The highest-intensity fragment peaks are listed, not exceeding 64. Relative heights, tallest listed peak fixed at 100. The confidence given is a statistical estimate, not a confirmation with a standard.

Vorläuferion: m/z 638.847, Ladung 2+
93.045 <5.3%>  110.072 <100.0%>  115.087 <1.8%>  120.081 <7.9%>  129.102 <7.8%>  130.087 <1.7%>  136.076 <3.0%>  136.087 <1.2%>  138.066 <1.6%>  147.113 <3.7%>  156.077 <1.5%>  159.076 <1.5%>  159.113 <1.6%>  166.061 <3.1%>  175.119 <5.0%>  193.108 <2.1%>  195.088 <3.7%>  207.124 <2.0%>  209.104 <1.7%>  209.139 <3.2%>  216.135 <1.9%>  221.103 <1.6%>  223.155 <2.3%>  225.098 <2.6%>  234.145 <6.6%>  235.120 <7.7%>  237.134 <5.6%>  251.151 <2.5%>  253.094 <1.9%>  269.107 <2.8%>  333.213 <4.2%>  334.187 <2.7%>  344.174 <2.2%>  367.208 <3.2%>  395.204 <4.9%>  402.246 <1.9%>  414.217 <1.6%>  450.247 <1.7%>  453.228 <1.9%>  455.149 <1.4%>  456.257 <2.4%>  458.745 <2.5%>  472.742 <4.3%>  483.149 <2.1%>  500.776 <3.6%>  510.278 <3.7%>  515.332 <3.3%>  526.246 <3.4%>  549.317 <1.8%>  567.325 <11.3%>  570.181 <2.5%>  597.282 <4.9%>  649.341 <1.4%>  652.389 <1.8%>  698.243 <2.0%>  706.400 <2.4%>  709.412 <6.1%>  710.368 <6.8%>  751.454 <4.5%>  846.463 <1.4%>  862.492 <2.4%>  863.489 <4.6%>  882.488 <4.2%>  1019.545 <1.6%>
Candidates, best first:
#1 ASVHMAIPHVSK (secure, 99%)
Chemical formula: C56H93N17O15S; Calculated mass: 1275.6758 Da; Matched intensity: 68%
What each peak is: 110.072 -> Imm-H; 129.102 -> y1-H2O+; 130.087 -> y1-NH3+; 147.113 -> y1+; 159.076 -> b2+; 207.124 -> int(PH-CO); 209.139 -> int(VH-CO); 216.135 -> y2-H2O+; 234.145 -> y2+; 235.120 -> int(PH); 237.134 -> int(VH); 269.107 -> int(HM); 333.213 -> y3+; 334.187 -> int(PHV); 367.208 -> a4+; 395.204 -> b4+; 453.228 -> int(HMAI); 472.742 -> b9++; 510.278 -> y9++; 526.246 -> b5+; 549.317 -> y5-H2O+; 567.325 -> y5+; 597.282 -> b6+; 710.368 -> b7+; 751.454 -> y7+; 882.488 -> y8+; 1019.545 -> y9+

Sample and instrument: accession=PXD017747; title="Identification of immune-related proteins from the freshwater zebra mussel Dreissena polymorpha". This sample is of Dreissena polymorpha origin. Enzyme used for proteolysis: trypsin. Acquisition instrument: Q Exactive HF.